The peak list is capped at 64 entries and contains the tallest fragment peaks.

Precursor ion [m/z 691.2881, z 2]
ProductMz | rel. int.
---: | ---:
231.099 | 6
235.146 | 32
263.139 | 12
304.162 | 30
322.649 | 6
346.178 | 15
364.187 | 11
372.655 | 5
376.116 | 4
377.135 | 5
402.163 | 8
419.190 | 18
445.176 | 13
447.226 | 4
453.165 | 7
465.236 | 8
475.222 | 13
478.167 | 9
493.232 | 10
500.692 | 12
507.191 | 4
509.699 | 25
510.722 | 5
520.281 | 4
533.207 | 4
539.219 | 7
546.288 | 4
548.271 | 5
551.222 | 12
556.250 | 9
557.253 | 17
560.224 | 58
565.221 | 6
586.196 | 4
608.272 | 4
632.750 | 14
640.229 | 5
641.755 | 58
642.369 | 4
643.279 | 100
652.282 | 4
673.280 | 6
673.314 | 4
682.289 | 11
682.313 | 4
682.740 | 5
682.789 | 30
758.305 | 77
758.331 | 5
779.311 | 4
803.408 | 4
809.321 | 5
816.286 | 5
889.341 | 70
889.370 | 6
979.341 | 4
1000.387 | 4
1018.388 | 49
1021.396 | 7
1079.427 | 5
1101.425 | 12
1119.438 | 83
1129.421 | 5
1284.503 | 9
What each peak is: no assignments
Best candidate: none found
Neutral mass: 1380.562 Da

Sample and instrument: Sampled organism(s): Adineta vaga. The digesting enzyme was trypsin. Which instrument? timsTOF Pro.